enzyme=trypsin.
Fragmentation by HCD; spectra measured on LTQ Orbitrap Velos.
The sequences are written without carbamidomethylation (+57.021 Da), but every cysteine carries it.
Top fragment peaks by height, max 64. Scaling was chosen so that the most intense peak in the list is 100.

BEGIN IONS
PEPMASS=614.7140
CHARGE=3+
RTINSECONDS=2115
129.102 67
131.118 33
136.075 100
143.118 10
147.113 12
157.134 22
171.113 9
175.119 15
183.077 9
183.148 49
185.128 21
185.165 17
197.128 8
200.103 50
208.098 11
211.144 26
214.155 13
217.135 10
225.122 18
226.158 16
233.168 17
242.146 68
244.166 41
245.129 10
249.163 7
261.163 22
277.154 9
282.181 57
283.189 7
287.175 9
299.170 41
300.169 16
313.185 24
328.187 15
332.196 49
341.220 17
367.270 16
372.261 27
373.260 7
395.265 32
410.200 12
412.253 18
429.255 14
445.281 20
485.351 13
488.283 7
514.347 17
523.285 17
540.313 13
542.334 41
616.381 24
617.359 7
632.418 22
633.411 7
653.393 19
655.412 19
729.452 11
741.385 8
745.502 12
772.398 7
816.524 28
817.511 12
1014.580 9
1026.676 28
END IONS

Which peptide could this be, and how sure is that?
LQVAQLYPIAIFIKPK
Est. probability: 99%

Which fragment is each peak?
y1 (147.113); y2 (244.166); y3 (372.261); y4 (485.351); y5 (632.418); y6 (745.502); y7 (816.524); y9 (1026.676); b2 (242.146); b3 (341.220); b4 (412.253); b5 (540.313); b6 (653.393); y1-H2O (129.102); y2-H2O (226.158); b2-NH3 (225.122); b5-NH3 (523.285); a2 (214.155); internal PIA (282.181); internal QVA (299.170); internal AQL (313.185); internal AIF (332.196); internal PIAI (395.265); internal IAIF (445.281); internal PIAIF (542.334); Imm-Y (136.075)